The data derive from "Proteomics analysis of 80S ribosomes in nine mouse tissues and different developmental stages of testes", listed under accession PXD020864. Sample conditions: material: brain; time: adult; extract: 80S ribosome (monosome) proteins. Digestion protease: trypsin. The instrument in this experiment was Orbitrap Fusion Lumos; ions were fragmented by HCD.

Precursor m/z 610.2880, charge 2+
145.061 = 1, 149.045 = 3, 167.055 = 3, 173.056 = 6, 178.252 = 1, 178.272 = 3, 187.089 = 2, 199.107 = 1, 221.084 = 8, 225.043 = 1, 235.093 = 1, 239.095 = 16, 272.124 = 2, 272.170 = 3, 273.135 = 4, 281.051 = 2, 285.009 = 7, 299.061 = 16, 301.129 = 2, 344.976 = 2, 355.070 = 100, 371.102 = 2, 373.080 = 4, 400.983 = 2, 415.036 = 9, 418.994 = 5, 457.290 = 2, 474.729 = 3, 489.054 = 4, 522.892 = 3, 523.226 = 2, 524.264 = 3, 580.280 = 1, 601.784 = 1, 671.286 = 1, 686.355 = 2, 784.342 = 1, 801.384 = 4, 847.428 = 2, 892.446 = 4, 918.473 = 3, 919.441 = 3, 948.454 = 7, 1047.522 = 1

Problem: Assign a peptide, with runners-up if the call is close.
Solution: (+43.01)-EVFDNDGKPR, 90%

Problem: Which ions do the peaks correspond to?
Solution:
272.170: y_2 +PR
457.290: y_4 +GK
686.355: y_6 +ND
801.384: y_7 +D
948.454: y_8 +F
474.729: y_8++
1047.522: y_9 +V
524.264: y_9++
173.056: b_1 +(+43.01)-E
272.124: b_2 +V
523.226: b_9++
145.061: a_1

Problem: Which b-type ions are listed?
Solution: b1, b2 and b9.

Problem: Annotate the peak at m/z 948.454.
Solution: Ion: y_8. m/z: 948.454. Corresponds to the last 8 residues (FDNDGKPR), charge 1+.

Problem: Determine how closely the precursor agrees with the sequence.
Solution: With a calculated m/z of 610.2887, the error comes to -1.2 ppm.